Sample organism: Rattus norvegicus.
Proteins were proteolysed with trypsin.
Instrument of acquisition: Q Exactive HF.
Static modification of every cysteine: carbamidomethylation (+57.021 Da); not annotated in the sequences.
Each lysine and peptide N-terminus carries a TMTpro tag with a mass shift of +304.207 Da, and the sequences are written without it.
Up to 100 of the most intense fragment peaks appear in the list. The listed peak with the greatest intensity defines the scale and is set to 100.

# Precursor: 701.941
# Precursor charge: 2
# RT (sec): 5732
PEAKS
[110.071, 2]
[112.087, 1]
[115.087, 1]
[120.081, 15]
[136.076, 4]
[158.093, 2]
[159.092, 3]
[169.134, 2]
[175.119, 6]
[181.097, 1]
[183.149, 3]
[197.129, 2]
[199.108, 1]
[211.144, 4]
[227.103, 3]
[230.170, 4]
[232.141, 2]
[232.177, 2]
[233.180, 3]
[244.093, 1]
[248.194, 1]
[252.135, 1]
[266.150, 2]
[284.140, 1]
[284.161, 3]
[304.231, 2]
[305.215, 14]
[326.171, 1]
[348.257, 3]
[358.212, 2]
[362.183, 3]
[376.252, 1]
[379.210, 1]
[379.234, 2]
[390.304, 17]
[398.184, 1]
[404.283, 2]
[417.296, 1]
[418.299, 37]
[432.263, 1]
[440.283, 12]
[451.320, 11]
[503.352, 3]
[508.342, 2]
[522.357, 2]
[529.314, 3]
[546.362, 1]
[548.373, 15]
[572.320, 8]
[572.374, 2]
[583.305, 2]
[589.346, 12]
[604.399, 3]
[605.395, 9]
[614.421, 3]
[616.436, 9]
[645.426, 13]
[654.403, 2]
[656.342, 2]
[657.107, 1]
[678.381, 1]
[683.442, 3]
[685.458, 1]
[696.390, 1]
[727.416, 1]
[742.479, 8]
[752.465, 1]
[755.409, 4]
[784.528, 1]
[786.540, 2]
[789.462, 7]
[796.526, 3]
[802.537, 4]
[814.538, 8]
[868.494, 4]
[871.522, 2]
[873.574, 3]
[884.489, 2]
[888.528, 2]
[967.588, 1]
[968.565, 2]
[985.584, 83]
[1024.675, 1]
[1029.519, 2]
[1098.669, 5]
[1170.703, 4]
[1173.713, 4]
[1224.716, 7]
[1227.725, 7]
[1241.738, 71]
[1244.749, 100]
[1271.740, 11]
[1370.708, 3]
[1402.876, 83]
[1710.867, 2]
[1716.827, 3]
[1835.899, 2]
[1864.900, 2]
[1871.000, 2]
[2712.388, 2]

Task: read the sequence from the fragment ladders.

In neutral form, the 2+ precursor at m/z 701.941 has a mass of 1401.867 Da.

The y ladder begins at 19.018 (water plus a proton) and is read from the C-terminus:
y1 175.119: +156.101 = R
y2 232.141: +57.022 = G
y3 379.210: +147.069 = F
y5 589.346: +210.136 = maybe L/I + P; order not shown
y7 789.462: +200.116 = maybe L/I + S, or T + V; order not shown
y8 888.528: +99.066 = V
y9 985.584: +97.056 = P
Difference between MH+ and the last y ion: 417.29 = L/I with the terminal +304.21

b ions read from the N-terminal end; the starting point is a proton (1.007):
b1 418.299: +417.292 = L/I with the terminal +304.21
b3 614.421: +196.122 = maybe P + V; order not shown
b5 814.538: +200.117 = maybe L/I + S, or T + V; order not shown
b7 1024.675: +210.137 = maybe L/I + P; order not shown
Remaining mass between the last b ion and MH+ - H2O: 360.19 = an unread stretch

Reading, N- to C-terminus: LPV[200.117][210.137]FGR (unresolved stretches are given as masses). Any L could be I.

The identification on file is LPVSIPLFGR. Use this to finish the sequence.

The gap of 200.117 is SI, calculated 200.116.
The gap of 210.137 is PL, calculated 210.137.
The whole peptide comes to 1401.867 Da, against 1401.867 measured.

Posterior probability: 0.99
Interpreted peaks:
1402.876,p
985.584,y9
418.299,b1
390.304,a1
120.081,immonium F
305.215,tag ion
589.346,y5
572.320,y5-NH3
814.538,b5
789.462,y7
175.119,y1
614.421,b3
683.442,b4-H2O
796.526,b5-H2O
362.183,y3-NH3
284.161,internal-PVS
888.528,y8
968.565,y9-NH3
786.540,a5
158.093,y1-NH3
358.212,internal-PLF
266.150,internal-PVS-H2O
232.141,y2
379.210,y3
112.087,immonium R-NH3
1024.675,b7